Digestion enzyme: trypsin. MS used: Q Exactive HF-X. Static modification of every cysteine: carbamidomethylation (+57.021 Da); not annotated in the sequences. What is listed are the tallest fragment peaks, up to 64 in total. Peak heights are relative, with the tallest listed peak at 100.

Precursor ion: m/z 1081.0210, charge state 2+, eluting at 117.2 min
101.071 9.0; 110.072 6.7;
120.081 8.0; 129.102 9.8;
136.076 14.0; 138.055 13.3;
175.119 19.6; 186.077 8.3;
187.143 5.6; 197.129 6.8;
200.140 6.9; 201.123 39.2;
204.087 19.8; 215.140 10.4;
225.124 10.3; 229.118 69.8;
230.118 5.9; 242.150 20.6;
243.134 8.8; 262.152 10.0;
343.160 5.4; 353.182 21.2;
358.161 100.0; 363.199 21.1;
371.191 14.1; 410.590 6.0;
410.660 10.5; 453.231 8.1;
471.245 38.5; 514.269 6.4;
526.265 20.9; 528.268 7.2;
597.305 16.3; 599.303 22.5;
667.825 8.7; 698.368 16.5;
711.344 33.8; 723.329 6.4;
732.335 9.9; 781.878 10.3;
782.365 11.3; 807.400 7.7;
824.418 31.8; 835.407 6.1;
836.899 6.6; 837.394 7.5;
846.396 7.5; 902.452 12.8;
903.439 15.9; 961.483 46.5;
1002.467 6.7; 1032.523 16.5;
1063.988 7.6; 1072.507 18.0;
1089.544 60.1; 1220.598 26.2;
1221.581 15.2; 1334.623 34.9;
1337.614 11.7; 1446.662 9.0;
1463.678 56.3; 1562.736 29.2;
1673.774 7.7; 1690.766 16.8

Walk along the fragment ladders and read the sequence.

Neutral mass 2160.027 Da (precursor m/z 1081.0210, 2+).

Reading from the C-terminal end, the y series starts at water plus a proton (19.018):
y1 175.119: +156.101 = R
y2 262.152: +87.033 = S
y3 363.199: +101.047 = T
y4 526.265: +163.066 = Y
y5 597.305: +71.040 = A
y6 711.344: +114.039 = N
y7 824.418: +113.074 = L/I
y8 961.483: +137.065 = H
y9 1032.523: +71.040 = A
y10 1089.544: +57.021 = G
y11 1220.598: +131.054 = M
y12 1334.623: +114.025 = N
y13 1463.678: +129.055 = E
y14 1562.736: +99.058 = V
What remains between the final y ion and the whole peptide (MH+)? 598.30 = a gap that this step does not resolve

Beginning at a proton (1.007), read the b ions from the N-terminus:
b2 229.118: +228.111 = maybe D + L/I, or E + V, or M + P; order not shown
b3 358.161: +129.043 = E
b4 471.245: +113.084 = L/I
b5 599.303: +128.058 = Q
b6 698.368: +99.065 = V
b? 1072.507: +374.139 = a gap that this step does not resolve
b? 1337.614: +265.107 = maybe H + Q; order not shown

What the steps support is <228.111>ELQVENMGAHLNAYTSR; they leave the rest open. Read L as L or I.

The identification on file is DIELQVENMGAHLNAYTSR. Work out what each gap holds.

DI weighs 228.111, for the gap of 228.111.
The peptide's calculated mass is 2160.027 Da.

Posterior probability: 0.99
Peak labels:
ion	m/z
b(3)	358.161
b(2)	229.118
y(10)	1089.544
y(13)	1463.678
y(8)	961.483
a(2)	201.123
b(4)	471.245
y(12)	1334.623
y(6)	711.344
y(7)	824.418
y(14)	1562.736
y(11)	1220.598
b(5)	599.303
int. ELQ-H2O	353.182
y(3)	363.199
y(4)	526.265
int. LQ	242.150
y(1)	175.119
b(9)	1072.507
y(15)	1690.766
y(9)	1032.523
b(6)	698.368
y(5)	597.305
int. ELQ	371.191
immonium Y	136.076
y(16) 2+	902.452
b(12)	1337.614
int. IE-CO	215.140
int. IE-H2O	225.124
y(14) 2+	781.878
y(2)	262.152
y(13) 2+	732.335
immonium Q	101.071
y(13)-NH3	1446.662
int. IE	243.134
y(12) 2+	667.825
b(4)-H2O	453.231
y(15)-NH3	1673.774
y(7)-NH3	807.400
y(15)-NH3 2+	837.394
immonium H	110.072
y(15)-H2O 2+	836.899
y(13)-H2O 2+	723.329
int. VEN	343.160